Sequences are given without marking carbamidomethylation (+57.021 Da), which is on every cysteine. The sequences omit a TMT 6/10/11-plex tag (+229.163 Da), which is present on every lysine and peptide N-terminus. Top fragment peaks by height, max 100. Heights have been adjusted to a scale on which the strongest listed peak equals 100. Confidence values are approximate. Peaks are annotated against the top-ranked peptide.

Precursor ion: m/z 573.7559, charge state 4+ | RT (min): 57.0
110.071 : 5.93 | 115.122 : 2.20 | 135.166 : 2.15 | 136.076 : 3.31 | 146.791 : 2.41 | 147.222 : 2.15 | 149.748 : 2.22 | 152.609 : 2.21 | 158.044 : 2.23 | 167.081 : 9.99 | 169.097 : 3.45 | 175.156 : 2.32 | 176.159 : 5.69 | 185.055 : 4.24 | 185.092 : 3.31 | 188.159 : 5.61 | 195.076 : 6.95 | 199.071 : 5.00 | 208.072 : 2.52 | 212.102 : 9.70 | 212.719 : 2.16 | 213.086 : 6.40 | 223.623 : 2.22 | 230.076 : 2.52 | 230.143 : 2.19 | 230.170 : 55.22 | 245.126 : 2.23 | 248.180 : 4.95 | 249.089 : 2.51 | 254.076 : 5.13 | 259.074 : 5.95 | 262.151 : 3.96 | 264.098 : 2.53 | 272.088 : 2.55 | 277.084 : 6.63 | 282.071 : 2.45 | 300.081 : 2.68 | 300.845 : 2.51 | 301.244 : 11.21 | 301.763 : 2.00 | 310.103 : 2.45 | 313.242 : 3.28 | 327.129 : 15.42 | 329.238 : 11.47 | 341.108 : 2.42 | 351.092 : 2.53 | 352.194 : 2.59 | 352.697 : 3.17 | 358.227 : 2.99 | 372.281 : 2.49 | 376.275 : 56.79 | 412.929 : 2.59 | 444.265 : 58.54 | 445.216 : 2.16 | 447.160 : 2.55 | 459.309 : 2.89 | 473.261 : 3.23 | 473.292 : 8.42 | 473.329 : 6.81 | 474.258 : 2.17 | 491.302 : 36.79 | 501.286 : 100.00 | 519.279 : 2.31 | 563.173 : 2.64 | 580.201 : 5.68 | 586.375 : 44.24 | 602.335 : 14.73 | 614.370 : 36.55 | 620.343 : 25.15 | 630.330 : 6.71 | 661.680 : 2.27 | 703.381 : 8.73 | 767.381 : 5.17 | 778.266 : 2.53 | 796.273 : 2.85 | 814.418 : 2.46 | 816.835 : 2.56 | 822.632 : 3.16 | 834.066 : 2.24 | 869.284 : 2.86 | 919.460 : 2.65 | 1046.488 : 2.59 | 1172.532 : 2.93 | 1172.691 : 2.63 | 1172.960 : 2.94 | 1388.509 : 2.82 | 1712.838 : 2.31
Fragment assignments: 212.102 [PN internal] | 230.076 [ND internal] | 230.170 [whole tag] | 249.089 [EM(ox)-CO internal] | 259.074 [EM(ox)-H2O internal] | 277.084 [EM(ox) internal] | 301.244 [a1] | 327.129 [PND internal] | 329.238 [b1] | 376.275 [y1] | 444.265 [b2] | 473.292 [a3] | 491.302 [y2] | 501.286 [b3] | 586.375 [a4] | 602.335 [y3-H2O] | 614.370 [b4] | 620.343 [y3] | 703.381 [y4-CH4SO] | 767.381 [y4] | 919.460 [y6-CH4SO]
Likeliest peptide: VDGIPNDS(ph)SDSEM(ox)EDK
Probability correct: 40%
Could also be: VDGIPNDSS(ph)DSEM(ox)EDK, probability 30%; VDGIPNDSSDS(ph)EM(ox)EDK, probability 25%
The doubt is over which residue is modified.
Protein's organism: Homo sapiens

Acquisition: Source organism: Homo sapiens. Enzyme used for proteolysis: trypsin. Which instrument? Q Exactive.